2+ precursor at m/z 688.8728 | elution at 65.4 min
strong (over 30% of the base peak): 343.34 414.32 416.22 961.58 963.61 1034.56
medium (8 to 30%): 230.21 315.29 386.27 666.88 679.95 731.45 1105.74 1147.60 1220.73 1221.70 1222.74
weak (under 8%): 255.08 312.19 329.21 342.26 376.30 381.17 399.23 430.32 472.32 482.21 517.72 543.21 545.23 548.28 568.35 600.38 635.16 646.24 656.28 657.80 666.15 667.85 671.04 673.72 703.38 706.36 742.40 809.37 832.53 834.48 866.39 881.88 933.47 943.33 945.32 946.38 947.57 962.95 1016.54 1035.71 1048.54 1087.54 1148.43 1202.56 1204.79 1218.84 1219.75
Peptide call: (tmt)-LAPGYTESGPR
P(correct): 99%
Molecular formula: C58[13C]4H98N15[15N]O19 | Mass error: +0.9 ppm | Cleavages seen: 10 of 10 | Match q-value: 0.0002 | Protein match: Tubulin tyrosine ligase-related (PAPYR_2373, A0ABQ8UQ86) | Residues: 860-870 | Taxon: Paratrimastix pyriformis | Order taken from the database: none
Assignments:
* 312.19 = y(3)-NH3
* 315.29 = a(1)
* 329.21 = y(3)
* 343.34 = b(1)
* 386.27 = a(2)
* 399.23 = y(4)-NH3
* 414.32 = b(2)
* 416.22 = y(4)
* 646.24 = y(6)
* 679.95 = prec-H2O^2
* 731.45 = b(5)
* 809.37 = y(7)
* 832.53 = b(6)
* 866.39 = y(8)
* 961.58 = b(7)
* 963.61 = y(9)
* 1016.54 = y(10)-H2O
* 1034.56 = y(10)
* 1035.71 = y(10) 13C
* 1048.54 = b(8)
* 1087.54 = b(9)-H2O
* 1105.74 = b(9)
* 1202.56 = b(10)

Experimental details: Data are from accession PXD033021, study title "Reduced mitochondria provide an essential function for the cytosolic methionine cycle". Taxonomy: Paratrimastix pyriformis. The proteins had been digested by trypsin. Spectra were recorded on Orbitrap Fusion using CID fragmentation. The fragment scans are low resolution (about ±0.5 m/z).